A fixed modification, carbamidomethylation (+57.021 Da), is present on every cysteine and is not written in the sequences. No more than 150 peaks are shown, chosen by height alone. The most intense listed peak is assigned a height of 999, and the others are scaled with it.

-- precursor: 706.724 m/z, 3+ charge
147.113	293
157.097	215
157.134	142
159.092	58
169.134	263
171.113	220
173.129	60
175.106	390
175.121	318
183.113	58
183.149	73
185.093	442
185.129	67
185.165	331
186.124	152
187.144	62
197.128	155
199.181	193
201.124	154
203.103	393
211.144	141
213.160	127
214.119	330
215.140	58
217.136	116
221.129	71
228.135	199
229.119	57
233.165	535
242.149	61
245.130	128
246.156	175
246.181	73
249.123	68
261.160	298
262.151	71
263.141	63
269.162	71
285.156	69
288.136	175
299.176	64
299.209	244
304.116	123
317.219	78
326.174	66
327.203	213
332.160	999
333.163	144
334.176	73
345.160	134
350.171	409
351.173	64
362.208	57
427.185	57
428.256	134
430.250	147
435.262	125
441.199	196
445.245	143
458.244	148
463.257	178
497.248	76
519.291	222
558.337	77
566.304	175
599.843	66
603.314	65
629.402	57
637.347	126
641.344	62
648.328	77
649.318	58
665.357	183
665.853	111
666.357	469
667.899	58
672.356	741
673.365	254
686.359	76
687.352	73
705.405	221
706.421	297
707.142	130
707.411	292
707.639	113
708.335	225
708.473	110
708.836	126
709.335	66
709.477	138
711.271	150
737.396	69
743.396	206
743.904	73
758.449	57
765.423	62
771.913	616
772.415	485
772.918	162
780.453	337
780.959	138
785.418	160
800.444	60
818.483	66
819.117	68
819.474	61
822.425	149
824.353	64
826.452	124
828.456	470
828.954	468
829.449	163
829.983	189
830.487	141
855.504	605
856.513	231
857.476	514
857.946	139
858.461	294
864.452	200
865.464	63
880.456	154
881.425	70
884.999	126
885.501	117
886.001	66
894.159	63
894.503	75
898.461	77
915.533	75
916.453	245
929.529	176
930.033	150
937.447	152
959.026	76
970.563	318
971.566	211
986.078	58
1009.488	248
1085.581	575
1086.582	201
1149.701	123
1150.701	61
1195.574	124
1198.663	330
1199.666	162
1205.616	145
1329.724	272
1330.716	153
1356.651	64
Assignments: [(147.113, "y1"), (246.181, "y2"), (317.219, "y3"), (672.356, "y6"), (800.444, "y7"), (857.476, "y8"), (970.563, "y9"), (1085.581, "y10"), (1198.663, "y11"), (599.843, "y11++"), (1329.724, "y12"), (665.357, "y12++"), (743.396, "y14++"), (771.913, "y15++"), (828.456, "y16++"), (884.999, "y17++"), (203.103, "b2"), (350.171, "b3"), (463.257, "b4"), (299.209, "y3-H2O"), (428.256, "y4-H2O"), (185.093, "b2-H2O"), (332.160, "b3-H2O"), (445.245, "b4-H2O"), (558.337, "b5-H2O"), (175.106, "a2"), (435.262, "a4"), (214.119, "internal-GGV"), (228.135, "internal-LGG"), (288.136, "internal-GVM"), (327.203, "internal-LGGV"), (345.160, "internal-GGVM"), (362.208, "internal-TFL"), (427.185, "internal-PEEA"), (333.163, "b3-H2O isotope"), (351.173, "b3 isotope"), (665.853, "y12++ isotope"), (673.365, "y6 isotope"), (743.904, "y14++ isotope"), (772.415, "y15++ isotope"), (772.918, "y15++ 2nd isotope"), (828.954, "y16++ isotope"), (829.449, "y16++ 2nd isotope"), (885.501, "y17++ isotope"), (886.001, "y17++ 2nd isotope"), (971.566, "y9 isotope"), (1086.582, "y10 isotope"), (1199.666, "y11 isotope"), (1330.716, "y12 isotope")]
Candidates: {"TTFLLGGVMLDLGKPEEAVK": "almost certain"}
Formula: C96H160N22O29S; Calculated monoisotopic mass: 2117.1442 Da; Explained intensity: 47%; Bonds covered: 15 of 19; Measured neutral mass: 2117.150 Da; Residues whose order the peaks leave open: G7-V8, P15-E17

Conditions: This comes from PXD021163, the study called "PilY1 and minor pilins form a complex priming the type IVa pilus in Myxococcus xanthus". The sample under study is from Myxococcus xanthus DK 1622. The study asks how PilY1 and four minor pilins contribute to type IVa pilus extension in Myxococcus xanthus. Label-free proteomics was used on whole-cell extracts of cells grown on CTT agar and on pull-downs of tagged PilY1.3 or PilW3 against tagged GFP controls, to find interaction partners within the pilus machine. Proteolytic enzyme: trypsin. The experiment used Q Exactive as its mass spectrometer.